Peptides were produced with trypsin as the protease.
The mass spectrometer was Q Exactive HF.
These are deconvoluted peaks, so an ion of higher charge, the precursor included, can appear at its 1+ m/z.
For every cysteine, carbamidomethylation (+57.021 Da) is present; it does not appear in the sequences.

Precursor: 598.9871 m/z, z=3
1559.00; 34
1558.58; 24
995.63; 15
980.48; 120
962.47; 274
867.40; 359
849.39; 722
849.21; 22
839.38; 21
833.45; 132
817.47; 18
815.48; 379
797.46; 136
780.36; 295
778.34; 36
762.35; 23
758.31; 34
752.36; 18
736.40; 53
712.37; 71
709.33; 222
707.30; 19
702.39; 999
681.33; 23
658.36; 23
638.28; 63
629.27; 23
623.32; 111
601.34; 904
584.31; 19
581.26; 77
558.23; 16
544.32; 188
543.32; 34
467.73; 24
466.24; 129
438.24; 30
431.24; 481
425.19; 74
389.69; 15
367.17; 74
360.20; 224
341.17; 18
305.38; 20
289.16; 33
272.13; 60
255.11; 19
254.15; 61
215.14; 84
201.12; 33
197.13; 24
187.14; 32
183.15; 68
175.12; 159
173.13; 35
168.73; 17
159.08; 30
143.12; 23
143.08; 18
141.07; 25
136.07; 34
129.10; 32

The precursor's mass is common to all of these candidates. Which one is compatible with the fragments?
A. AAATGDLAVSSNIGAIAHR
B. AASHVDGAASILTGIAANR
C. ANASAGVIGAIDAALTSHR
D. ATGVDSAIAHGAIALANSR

Best fit: B

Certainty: very high, 99%
Fragment assignments:
141.07 → internal AS-H2O
143.08 → b2+
159.08 → internal AS
173.13 → internal SI-CO
175.12 → y1+
187.14 → internal LT-CO
197.13 → internal LT-H2O
201.12 → internal SI
215.14 → internal LT
272.13 → y2-NH3+
289.16 → y2+
360.20 → y3+
367.17 → b4+
425.19 → b10-H2O++
431.24 → y4+
438.24 → a5+
466.24 → b5+
544.32 → y5+
581.26 → b6+
584.31 → y6-NH3+
601.34 → y6+
638.28 → b7+
702.39 → y7+
709.33 → b8+
762.35 → b9-H2O+
780.36 → b9+
797.46 → y8-H2O+
815.48 → y8+
849.39 → b10-H2O+
867.40 → b10+
962.47 → b11-H2O+
980.48 → b11+